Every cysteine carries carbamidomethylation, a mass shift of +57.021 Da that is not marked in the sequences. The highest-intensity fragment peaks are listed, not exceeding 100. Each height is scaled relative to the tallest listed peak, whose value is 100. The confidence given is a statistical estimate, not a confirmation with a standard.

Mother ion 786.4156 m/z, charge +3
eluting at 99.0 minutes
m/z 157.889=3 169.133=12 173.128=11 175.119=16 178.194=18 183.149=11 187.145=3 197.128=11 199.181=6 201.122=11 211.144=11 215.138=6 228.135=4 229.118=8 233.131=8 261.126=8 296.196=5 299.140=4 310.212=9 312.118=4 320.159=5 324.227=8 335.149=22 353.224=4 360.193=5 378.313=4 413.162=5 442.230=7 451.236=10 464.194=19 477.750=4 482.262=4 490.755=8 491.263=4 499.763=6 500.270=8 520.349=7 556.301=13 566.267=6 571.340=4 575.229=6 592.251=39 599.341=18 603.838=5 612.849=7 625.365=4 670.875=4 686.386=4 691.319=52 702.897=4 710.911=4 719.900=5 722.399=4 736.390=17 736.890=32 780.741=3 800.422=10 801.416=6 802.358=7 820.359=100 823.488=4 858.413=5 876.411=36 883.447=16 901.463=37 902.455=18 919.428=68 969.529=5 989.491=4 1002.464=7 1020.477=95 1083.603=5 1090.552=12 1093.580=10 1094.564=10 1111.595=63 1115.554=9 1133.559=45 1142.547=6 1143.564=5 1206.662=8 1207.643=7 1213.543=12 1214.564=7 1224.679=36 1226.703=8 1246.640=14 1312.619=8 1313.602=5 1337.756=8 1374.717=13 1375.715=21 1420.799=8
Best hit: KIEEVSNTPLLLTVEVQECR
Posterior probability: 0.99
Next best: none
Elemental formula: C101H173N27O35S; Calculated monoisotopic mass: 2356.2308 Da; Explained intensity: 72%; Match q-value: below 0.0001; Source protein: Testis-expressed protein 2 (TEX2, Q8IWB9); Protein's organism: Homo sapiens; Measured neutral mass: 2356.225 Da
Peak annotations:
int TV-CO 173.13
y1 175.12
int PL-CO 183.15
int LT-CO 187.15
int LT-H2O 197.13
int TV 201.12
int PL 211.14
int LT 215.14
int VQ 228.14
int EV 229.12
int PLL 324.23
y2 335.15
b3-H2O 353.22
b8-H2O²⁺ 442.23
b8²⁺ 451.24
y3 464.19
b4-H2O 482.26
b9-H2O²⁺ 490.76
b9²⁺ 499.76
b4 500.27
b10²⁺ 556.30
a5 571.34
y4-NH3 575.23
y4 592.25
b5 599.34
b11-H2O²⁺ 603.84
b11²⁺ 612.85
y5 691.32
b13-H2O²⁺ 710.91
b13²⁺ 719.90
parent-NH3³⁺ 780.74
b7 800.42
y6-H2O 802.36
y6 820.36
b8-H2O 883.45
b8 901.46
y7 919.43
y8-H2O 1002.46
y8 1020.48
a10 1083.60
b10-H2O 1093.58
b10-NH3 1094.56
b10 1111.60
y9-H2O 1115.55
y9 1133.56
b11-H2O 1206.66
b11-NH3 1207.64
b11 1224.68
y10 1246.64
b12 1337.76
b13-H2O 1420.80

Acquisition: The analysed material came from Homo sapiens. Sample details: material: retinal pigment epithelium, organelle-enriched fraction; clinical group: no AMD (Minnesota Grading System stage 1). The peptides result from digestion with trypsin. The spectra were recorded on Orbitrap Fusion Lumos.